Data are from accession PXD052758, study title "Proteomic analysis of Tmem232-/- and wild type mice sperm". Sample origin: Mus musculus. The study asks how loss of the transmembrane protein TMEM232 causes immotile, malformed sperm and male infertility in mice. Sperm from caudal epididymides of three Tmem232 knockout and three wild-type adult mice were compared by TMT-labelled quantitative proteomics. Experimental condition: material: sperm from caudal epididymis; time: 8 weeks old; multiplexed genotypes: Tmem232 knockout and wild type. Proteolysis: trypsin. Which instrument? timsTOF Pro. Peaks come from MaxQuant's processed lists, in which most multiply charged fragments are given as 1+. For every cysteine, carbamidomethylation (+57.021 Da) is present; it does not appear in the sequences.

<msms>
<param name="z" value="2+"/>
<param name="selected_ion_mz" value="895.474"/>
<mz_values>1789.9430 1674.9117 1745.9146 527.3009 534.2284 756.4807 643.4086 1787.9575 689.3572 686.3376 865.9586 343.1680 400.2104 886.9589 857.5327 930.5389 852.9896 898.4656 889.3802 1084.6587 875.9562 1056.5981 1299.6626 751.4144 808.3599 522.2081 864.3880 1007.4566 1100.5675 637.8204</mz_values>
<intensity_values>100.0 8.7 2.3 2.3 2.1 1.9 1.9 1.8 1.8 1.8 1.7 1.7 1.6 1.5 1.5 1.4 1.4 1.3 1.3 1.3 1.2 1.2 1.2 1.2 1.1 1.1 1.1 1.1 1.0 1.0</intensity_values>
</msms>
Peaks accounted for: 1674.9117 [y14], 534.2284 [b4], 756.4807 [y6], 643.4086 [y5], 686.3376 [b12-H2O 2+], 886.9589 [precursor-NH3 2+], 857.5327 [y7], 1084.6587 [y9]
Interpretation: DRFDGDVQTLELLLR
Certainty: very likely
Lower-ranked matches: nothing close
Elemental formula: C78H128N22O26 | Calculated monoisotopic mass: 1788.9370 Da | Intensity explained: 14% | Cleavages seen: 6 of 14 | Neutral mass: 1788.933 Da